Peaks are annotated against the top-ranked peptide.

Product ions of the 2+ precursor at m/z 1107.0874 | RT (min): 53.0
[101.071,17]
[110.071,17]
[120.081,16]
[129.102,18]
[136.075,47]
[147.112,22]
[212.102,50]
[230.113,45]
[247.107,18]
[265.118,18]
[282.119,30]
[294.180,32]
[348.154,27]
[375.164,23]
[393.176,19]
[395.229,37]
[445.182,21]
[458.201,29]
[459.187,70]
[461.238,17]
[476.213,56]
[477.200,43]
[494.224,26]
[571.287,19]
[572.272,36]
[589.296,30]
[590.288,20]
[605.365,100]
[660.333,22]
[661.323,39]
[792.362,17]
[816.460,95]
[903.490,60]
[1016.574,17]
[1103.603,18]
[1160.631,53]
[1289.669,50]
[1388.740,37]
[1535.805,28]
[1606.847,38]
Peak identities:
147.112 y1+ +K
294.180 y2+ +F
395.229 y3+ +T
605.365 y5+ +PI
816.460 y7+ +PN
903.490 y8+ +S
1016.574 y9+ +L
1103.603 y10+ +S
1160.631 y11+ +G
1289.669 y12+ +E
1388.740 y13+ +V
1535.805 y14+ +F
1606.847 y15+ +A
230.113 b2+ +QT
393.176 b3+ +Y
494.224 b4+ +T
129.102 y1-H2O+
212.102 b2-H2O+
375.164 b3-H2O+
476.213 b4-H2O+
477.200 b4-NH3+
589.296 b5-H2O+
660.333 b6-H2O+
661.323 b6-NH3+
101.071 a1+
247.107 internal-TY-H2O
265.118 internal-TY
120.081 imm(F)
136.075 imm(Y)
Putative peptide: QTYTIAFVEGSLSPNPITFK (0.45) or QTYTIAFVEGSLSPNPLTFK (0.45)
The sequence fits with Ile and with Leu.

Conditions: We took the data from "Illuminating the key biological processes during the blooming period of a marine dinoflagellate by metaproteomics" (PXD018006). Source species: Prorocentrum donghaiense. Experimental condition: material: cells (field phytoplankton); setting: coastal sea, dinoflagellate bloom area; extract: tryptic peptides, high-pH reversed-phase fraction. Digestion enzyme: trypsin. Spectra were acquired by HCD fragmentation; the instrument was Q Exactive HF.